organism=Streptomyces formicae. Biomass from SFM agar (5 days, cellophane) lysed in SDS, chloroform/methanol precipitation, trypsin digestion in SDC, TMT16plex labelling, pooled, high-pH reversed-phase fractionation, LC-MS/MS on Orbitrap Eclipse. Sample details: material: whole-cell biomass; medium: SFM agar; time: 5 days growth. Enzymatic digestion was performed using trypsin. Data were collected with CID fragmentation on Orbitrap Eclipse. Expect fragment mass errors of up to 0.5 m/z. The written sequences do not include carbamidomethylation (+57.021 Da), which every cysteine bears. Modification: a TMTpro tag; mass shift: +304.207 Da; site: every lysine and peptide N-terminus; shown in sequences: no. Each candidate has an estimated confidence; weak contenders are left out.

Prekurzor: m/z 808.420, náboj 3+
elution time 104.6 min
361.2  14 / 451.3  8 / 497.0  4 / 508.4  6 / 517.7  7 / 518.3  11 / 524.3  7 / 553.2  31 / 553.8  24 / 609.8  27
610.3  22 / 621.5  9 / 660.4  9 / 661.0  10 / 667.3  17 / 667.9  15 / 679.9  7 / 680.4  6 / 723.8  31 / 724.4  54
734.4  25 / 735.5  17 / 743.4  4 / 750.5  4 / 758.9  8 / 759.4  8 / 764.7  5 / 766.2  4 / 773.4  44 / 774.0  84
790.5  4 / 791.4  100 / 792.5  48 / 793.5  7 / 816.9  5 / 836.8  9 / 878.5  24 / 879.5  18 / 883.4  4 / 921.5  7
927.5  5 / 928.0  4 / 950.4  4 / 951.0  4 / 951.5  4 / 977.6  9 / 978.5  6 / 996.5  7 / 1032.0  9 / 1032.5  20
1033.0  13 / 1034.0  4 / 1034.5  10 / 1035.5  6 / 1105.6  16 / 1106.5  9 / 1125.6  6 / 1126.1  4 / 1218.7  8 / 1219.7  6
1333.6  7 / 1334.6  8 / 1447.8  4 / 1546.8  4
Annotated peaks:
y2: 361.2
y3: 524.3
b8^2+: 553.2
b9^2+: 609.8
b10^2+: 667.3
b11^2+: 723.8
y5: 734.4
b12^2+: 773.4
y6: 791.4
y6 isotope: 792.5
b13^2+: 816.9
y7: 878.5
b6: 921.5
b16^2+: 950.4
y8: 977.6
y8 isotope: 978.5
b17^2+: 1032.5
b7: 1034.5
b7 isotope: 1035.5
b8: 1105.6
b8 isotope: 1106.5
b9: 1218.7
b9 isotope: 1219.7
b10: 1333.6
ID: EGADEDLALDLVSGPLYWR [99%]
PTMs: only the fixed ones
Theoretical neutral mass: 2422.2341 Da
Intensity explained: 52%
Bonds covered: 11 of 18
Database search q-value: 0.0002
Protein: Transcriptional regulator, TetR family (KY5_3159c, A0A291Q9K3)
Protein positions: 141-159
Protein's organism: Streptomyces formicae
Neutral mass: 2422.238 Da